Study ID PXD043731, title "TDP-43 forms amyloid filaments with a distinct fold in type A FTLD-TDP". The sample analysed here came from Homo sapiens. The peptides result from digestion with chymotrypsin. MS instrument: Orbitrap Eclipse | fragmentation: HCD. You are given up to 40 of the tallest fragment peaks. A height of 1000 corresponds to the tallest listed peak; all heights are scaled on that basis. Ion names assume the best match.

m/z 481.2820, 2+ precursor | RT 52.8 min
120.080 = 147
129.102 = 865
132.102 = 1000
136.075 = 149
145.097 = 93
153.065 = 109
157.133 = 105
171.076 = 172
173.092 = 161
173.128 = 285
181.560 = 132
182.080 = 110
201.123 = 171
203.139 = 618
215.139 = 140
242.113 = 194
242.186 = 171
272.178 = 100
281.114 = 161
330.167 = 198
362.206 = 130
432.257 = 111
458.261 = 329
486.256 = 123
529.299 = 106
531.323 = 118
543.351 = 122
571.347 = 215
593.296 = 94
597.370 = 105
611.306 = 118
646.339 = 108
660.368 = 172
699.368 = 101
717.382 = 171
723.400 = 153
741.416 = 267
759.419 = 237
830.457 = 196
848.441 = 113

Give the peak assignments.
y1+ +L: 132.102
y2+ +A: 203.139
b2+ +LK: 242.186
b4+ +TD: 458.261
b5+ +I: 571.347
b7+ +ST: 759.419
b8+ +A: 830.457
b7-H2O+: 741.416
a5+: 543.351
int(TDI): 330.167

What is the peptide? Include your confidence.
LKTDISTAL, probability 98%